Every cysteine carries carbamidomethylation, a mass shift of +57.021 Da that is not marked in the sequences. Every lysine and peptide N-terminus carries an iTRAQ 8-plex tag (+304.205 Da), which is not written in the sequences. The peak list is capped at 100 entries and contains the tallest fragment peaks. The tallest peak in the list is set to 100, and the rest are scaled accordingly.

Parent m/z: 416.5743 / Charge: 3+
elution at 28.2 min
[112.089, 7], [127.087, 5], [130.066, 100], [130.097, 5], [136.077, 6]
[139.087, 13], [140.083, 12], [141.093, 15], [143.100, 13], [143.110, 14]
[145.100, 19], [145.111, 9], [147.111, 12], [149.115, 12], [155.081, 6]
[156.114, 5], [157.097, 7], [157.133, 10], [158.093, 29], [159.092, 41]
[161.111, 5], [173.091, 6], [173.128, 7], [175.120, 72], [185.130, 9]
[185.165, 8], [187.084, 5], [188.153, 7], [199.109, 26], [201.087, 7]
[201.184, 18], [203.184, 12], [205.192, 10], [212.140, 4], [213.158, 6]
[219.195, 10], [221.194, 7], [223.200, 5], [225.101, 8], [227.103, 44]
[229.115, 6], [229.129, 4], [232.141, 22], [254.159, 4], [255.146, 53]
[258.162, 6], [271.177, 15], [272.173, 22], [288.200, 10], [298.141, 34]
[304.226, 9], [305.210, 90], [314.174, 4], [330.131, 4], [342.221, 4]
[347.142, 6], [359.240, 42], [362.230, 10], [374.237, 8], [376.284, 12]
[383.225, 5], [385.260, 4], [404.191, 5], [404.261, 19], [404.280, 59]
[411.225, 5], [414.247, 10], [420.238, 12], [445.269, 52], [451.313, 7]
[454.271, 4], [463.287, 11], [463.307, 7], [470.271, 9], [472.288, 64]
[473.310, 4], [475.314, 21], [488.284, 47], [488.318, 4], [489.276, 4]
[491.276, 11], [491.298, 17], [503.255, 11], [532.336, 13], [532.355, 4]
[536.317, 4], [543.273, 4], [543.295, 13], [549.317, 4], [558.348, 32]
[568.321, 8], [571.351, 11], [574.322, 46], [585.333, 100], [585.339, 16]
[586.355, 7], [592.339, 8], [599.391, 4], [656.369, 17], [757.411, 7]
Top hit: WTAPEAIR
Certainty: 45%
Other candidates: WTAPEALR (prob. 45%)
These differ only by I and L, which have the same mass.
Explained peaks for the leading candidate: 158.093 y1-17; 159.092 Imm-W; 175.120 y1; 271.177 y2-17; 288.200 y2; 298.141 int APE; 305.210 cleaved tag; 314.174 int EAI; 359.240 y3; 411.225 int PEAI; 470.271 y4-18; 488.284 y4; 491.298 b1; 574.322 b2-18; 585.333 y5; 592.339 b2; 656.369 y6; 757.411 y7

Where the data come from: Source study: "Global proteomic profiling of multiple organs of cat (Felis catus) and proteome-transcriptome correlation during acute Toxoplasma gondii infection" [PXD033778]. The sample originates from Felis catus. Recorded for this sample: time: 7 days post-infection. The proteins had been digested by trypsin. The mass spectrometer was TripleTOF 5600.